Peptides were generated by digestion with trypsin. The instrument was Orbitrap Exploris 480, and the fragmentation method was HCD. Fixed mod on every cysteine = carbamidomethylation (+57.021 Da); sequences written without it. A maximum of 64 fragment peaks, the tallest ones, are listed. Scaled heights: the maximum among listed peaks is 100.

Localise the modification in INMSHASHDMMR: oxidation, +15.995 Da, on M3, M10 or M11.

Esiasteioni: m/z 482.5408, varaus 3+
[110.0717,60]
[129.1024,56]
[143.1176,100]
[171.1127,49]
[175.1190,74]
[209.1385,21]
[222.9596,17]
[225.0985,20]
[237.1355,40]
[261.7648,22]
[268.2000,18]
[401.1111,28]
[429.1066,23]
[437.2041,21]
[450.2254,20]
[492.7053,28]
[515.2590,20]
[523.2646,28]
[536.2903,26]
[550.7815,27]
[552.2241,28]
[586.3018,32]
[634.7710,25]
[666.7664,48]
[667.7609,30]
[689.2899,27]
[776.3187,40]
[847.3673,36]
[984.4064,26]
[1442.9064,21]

So it is M3: INM[Oxidation]SHASHDMMR. What is seen for y8^2+ at 492.7053, y6 at 776.3187 and y7 at 847.3673 fits M3 and does not fit M10. The fragment evidence, y8^2+ at 492.7053, y6 at 776.3187 and y7 at 847.3673, agrees with M3 but not with M11.

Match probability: 0.99
What each peak is: 175.1190 is y1; 110.0717 is H immonium; 666.7664 is y11^2+; 776.3187 is y6; 847.3673 is y7; 492.7053 is y8^2+; 552.2241 is y4; 689.2899 is y5; 984.4064 is y8; 634.7710 is y11-CH4SO^2+; 437.2041 is y3